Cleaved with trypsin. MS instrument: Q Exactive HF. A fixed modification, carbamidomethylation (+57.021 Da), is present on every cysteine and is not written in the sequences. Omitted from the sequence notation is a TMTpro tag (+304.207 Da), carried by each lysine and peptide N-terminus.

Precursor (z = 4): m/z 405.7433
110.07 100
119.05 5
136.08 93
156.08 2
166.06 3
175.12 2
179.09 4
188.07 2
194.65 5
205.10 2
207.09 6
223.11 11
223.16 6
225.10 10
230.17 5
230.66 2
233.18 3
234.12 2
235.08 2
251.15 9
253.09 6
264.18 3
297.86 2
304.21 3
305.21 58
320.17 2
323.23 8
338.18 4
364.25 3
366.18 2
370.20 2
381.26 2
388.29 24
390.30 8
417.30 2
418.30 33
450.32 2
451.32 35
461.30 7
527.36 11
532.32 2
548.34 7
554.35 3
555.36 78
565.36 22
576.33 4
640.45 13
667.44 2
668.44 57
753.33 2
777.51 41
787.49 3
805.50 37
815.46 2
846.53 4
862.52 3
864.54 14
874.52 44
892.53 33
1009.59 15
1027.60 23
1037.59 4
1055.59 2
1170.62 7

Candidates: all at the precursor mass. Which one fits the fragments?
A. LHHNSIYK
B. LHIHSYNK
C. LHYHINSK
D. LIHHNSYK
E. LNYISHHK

B. Matching b and y ions: 3 for A, 9 for B, 3 for C, 5 for D and 2 for E.

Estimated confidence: high
Ion assignments: 451.32: y1; 565.36: y2; 815.46: y4; 418.30: b1; 555.36: b2; 668.44: b3; 805.50: b4; 892.53: b5; 1055.59: b6; 548.34: y2-NH3; 787.49: b4-H2O; 874.52: b5-H2O; 1037.59: b6-H2O; 390.30: a1; 527.36: a2; 640.45: a3; 777.51: a4; 864.54: a5; 1027.60: a6; 207.09: int HS-H2O; 223.16: int HI-CO; 225.10: int HS; 251.15: int HI; 320.17: int IHS-H2O; 338.18: int IHS; 110.07: imm. H; 136.08: imm. Y; 305.21: whole tag